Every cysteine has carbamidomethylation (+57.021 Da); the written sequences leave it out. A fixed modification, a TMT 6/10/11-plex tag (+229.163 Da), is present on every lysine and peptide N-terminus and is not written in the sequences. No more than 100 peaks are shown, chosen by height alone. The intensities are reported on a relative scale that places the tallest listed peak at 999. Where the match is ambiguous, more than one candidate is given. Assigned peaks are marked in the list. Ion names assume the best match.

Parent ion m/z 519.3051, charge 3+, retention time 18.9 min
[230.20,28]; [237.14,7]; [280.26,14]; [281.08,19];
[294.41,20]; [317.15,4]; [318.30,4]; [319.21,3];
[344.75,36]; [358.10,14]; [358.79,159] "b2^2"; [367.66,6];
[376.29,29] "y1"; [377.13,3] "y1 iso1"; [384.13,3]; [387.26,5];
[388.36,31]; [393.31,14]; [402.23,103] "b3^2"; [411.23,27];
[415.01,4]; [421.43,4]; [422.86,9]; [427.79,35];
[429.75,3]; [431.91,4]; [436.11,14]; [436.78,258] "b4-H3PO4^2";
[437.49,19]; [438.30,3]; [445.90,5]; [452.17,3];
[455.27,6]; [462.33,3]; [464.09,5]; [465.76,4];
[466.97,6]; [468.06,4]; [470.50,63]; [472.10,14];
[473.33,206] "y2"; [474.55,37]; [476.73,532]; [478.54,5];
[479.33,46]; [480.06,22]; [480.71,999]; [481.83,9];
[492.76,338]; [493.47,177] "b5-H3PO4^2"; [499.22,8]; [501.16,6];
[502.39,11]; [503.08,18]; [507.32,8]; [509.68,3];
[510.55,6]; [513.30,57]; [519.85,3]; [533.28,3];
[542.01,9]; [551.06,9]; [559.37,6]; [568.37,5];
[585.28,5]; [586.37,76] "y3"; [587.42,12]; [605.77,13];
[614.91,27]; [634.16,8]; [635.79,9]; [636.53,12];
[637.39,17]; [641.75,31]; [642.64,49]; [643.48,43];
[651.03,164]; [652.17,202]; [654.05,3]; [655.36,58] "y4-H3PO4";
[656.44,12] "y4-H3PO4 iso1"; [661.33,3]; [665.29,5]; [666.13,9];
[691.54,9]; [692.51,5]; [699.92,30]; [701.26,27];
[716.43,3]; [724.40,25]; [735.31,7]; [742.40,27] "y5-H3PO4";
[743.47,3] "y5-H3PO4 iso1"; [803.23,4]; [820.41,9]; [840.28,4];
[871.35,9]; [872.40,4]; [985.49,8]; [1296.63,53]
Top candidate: KESS[Phospho]LPK [fairly confident]; else KES[Phospho]SLPK [doubtful]
Formula: C58[13C]12H122N12[15N]3O21P
Calculated mass: 1554.8991 Da
Intensity explained: 25%
Backbone bonds with an ion: 5 of 6
Protein: Apoptotic chromatin condensation inducer in the nucleus (ACIN1, Q9UKV3)
Protein's organism: Homo sapiens
Residues whose order the peaks leave open: K1-E2

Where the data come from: Source species: Homo sapiens. The sample: strain: HEK293T; material: cells; extract: phosphopeptide enrichment (Fe-NTA); fraction: 6. Cleaved with trypsin. The mass spectrometer used was Orbitrap Fusion Lumos, with CID as the fragmentation method. The fragment scans are low resolution (about ±0.5 m/z).